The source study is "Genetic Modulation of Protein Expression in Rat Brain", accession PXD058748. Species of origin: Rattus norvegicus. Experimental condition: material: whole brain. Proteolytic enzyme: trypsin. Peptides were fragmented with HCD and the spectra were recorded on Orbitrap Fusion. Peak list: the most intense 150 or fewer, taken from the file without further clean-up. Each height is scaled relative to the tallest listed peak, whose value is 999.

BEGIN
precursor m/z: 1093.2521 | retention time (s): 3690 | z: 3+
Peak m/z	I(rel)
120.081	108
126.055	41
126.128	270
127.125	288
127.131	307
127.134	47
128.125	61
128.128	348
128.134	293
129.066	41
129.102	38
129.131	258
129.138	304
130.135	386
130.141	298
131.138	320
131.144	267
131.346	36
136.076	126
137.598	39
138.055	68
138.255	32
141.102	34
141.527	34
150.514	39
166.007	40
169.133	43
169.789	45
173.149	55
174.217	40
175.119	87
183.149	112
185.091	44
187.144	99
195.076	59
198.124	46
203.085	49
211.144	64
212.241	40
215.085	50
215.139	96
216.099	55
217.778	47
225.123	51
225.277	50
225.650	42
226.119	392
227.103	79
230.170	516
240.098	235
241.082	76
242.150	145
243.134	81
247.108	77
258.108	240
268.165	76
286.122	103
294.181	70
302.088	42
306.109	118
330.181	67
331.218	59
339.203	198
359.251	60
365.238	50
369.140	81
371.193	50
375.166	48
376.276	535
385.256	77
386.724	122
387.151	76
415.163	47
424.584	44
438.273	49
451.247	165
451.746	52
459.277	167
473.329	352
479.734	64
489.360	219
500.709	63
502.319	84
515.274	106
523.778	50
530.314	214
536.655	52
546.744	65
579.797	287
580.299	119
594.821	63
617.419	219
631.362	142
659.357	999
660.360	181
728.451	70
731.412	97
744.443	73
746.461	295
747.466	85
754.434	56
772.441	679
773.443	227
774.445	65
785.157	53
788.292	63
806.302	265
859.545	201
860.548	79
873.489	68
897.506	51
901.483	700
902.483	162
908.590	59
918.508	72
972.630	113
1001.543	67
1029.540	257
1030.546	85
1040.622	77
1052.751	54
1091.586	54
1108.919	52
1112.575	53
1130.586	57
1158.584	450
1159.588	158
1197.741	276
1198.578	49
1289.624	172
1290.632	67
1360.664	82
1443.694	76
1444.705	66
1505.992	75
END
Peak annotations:
ion	m/z
y1	376.276
y2	489.360
y3	617.419
y4	746.461
y5	859.545
y6	972.630
y8	1197.741
b1	331.218
b2	459.277
b3	530.314
b4	659.357
b5	772.441
b6	901.483
b7	1029.540
b8	1158.584
b9	1289.624
b10	1360.664
y1-NH3	359.251
y4-H2O	728.451
b5-H2O	754.434
b11-H2O	1443.694
a3	502.319
a4	631.362
a5	744.443
a6	873.489
a7	1001.543
a8	1130.586
int TL-CO	187.144
int PQ-CO	198.124
int MA	203.085
int TL	215.139
int TN	216.099
int EI-H2O	225.123
int PQ	226.119
int EQ-H2O	240.098
int LQ	242.150
int EI	243.134
int EQ	258.108
int PQL	339.203
int EQE-H2O	369.140
int IEQ	371.193
int EQE	387.151
Imm-Y	136.076
intact tag	230.170
reporter	126.128
reporter	127.125
reporter	127.131
reporter	127.134
reporter	128.125
reporter	128.128
reporter	128.134
reporter	129.131
reporter	129.138
reporter	130.135
reporter	130.141
reporter	131.138
reporter	131.144
b4 isotope	660.360
y4 isotope	747.466
b5 isotope	773.443
b5 2nd isotope	774.445
y5 isotope	860.548
b6 isotope	902.483
b7 isotope	1030.546
b8 isotope	1159.588
b9 isotope	1290.632
b11-H2O isotope	1444.705
Match: (tmt)-TQAEIEQEMATLQYTNPQLLEQLK(tmt), probability 0.99
Theoretical neutral mass: 3276.7317 Da
Precursor error: +0.8 ppm
Cleavages seen: 17 of 23
Protein: WD repeat domain 33 (Wdr33, A0ABK0M1Z4)
Protein positions: 537-560
Species: Rattus norvegicus
Precursor neutral mass: 3276.734 Da